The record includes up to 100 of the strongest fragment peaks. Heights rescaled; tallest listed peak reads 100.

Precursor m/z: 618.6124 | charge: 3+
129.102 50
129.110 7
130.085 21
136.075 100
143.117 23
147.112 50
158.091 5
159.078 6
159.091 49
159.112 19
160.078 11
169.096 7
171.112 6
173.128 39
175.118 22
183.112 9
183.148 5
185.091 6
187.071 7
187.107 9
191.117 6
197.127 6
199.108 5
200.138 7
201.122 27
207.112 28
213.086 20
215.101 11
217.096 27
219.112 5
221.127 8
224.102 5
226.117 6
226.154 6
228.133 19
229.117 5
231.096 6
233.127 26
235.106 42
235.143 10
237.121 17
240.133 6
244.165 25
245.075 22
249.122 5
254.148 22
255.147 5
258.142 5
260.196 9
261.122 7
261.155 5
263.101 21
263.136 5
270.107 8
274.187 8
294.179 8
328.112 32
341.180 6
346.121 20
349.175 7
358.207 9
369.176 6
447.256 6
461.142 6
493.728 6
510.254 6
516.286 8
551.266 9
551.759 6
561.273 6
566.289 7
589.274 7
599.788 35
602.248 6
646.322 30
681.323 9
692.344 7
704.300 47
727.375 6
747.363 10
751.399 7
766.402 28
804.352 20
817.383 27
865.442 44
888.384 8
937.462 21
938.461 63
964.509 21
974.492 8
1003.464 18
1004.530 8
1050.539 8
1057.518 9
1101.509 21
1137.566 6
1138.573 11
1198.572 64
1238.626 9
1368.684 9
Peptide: FDETYPYGDKQDTFK
Confidence in the match: firm
Runners-up: nothing close
Chemical formula: C85H116N18O29; Calculated mass: 1852.8156 Da; Error: -0.1 ppm; Source protein: Endoplasmic reticulum resident protein 29 (MEDL_1591, A0A8S3PRQ1); Neutral mass: 1852.815 Da
Annotated peaks: {"y1-H2O": 129.102, "y1-NH3": 130.085, "imm(Y)": 136.075, "y1": 147.112, "a2": 235.106, "b2": 263.101, "y2": 294.179, "int. DET-H2O": 328.112, "int. DET": 346.121, "y4": 510.254, "y9^2+": 551.266, "y10^2+": 599.788, "y11^2+": 681.323, "y6": 766.402, "y8": 938.461, "y9": 1101.509, "y10": 1198.572}

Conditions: The sample is from Mytilus edulis. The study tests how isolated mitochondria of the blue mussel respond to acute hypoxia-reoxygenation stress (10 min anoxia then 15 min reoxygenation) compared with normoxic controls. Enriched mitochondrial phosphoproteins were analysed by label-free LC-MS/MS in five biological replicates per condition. Sample conditions: material: digestive gland mitochondria; extract: phosphoprotein enrichment; treatment: hypoxia-reoxygenation (10 min anoxia, 15 min reoxygenation). Protease used: trypsin. Acquisition instrument: Q Exactive.